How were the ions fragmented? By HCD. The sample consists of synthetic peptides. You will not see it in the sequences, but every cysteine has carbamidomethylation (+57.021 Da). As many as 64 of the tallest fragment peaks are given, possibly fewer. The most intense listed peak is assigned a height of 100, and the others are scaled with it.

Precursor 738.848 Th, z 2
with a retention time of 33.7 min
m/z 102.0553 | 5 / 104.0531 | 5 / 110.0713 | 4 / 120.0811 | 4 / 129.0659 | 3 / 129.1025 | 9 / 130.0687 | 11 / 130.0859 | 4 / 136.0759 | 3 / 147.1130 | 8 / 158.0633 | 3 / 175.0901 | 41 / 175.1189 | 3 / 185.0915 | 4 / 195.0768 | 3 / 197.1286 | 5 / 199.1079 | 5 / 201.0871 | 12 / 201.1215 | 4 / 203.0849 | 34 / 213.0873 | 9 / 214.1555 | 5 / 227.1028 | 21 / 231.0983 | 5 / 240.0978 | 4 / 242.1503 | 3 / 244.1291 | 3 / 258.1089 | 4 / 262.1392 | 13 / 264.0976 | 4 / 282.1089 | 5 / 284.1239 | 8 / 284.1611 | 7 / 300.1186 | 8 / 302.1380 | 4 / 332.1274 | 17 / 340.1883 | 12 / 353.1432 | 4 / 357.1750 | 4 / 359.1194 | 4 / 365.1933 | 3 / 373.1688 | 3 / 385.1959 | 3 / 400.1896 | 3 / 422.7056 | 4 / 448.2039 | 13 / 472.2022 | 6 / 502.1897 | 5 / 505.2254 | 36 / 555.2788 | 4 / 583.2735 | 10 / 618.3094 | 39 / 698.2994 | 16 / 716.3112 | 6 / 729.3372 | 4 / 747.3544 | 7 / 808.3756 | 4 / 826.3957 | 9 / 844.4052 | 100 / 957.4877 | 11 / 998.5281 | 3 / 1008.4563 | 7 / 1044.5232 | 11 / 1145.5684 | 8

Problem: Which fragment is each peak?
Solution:
- 147.1130: y1 +K
- 262.1392: y2 +D
- 448.2039: y4 +GE
- 505.2254: y5 +G
- 618.3094: y6 +L
- 747.3544: y7 +E
- 844.4052: y8 +P
- 422.7056: y8^2
- 957.4877: y9 +L
- 1044.5232: y10 +S
- 1145.5684: y11 +T
- 203.0849: b2 +MA
- 332.1274: b3 +E
- 129.1025: y1-H2O
- 130.0859: y1-NH3
- 244.1291: y2-H2O
- 373.1688: y3-H2O
- 729.3372: y7-H2O
- 826.3957: y8-H2O
- 175.0901: a2
- 199.1079: int. PE-CO
- 201.0871: int. AE
- 201.1215: int. SL
- 213.0873: int. ET-H2O
- 227.1028: int. PE
- 231.0983: int. ET
- 340.1883: int. LPE
- 357.1750: int. ELGG
- 359.1194: int. GGED
- 583.2735: int. PELGGE
- 102.0553: immonium E
- 104.0531: immonium M

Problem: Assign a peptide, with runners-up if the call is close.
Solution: {"MAETSLPELGGEDK": "99%"}

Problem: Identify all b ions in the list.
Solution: b2 and b3.

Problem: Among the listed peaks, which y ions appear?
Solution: y1, y2, y4, y5, y6, y7, y8, y9, y10 and y11.

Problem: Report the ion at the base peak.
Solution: Peak at m/z 844.4052, assigned y8: the last 8 residues (PELGGEDK), charge 1+.

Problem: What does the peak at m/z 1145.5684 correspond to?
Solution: The signal at m/z 1145.5684 is annotated y11: the last 11 residues (TSLPELGGEDK), charge 1+.